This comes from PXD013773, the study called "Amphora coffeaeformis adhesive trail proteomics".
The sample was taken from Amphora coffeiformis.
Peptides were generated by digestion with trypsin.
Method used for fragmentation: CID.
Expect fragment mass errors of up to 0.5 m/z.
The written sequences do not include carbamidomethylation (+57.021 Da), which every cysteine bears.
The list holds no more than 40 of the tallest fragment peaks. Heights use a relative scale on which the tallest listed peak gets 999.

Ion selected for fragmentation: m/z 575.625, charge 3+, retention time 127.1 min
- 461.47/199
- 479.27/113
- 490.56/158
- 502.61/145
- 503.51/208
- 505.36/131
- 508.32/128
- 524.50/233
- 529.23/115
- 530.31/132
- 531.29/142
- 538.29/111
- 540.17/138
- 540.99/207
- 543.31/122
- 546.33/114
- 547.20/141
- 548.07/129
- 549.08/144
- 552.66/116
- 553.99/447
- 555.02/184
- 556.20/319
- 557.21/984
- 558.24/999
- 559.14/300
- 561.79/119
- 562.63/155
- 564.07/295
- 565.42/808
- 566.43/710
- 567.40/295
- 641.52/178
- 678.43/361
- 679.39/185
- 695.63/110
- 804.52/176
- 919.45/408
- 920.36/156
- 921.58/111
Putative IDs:
1. Q[Ammonia-loss]RPAEIKDYSPYFK (0.35)
2. none of these (0.65)
Observed mass: 1723.853 Da
Annotated peaks: y5 (641.52), y6 (804.52), y7 (919.45), y8 2+ (524.50), b5 (565.42), b6 (678.43), b8 2+ (461.47), b6 isotope (679.39), y7 isotope (920.36)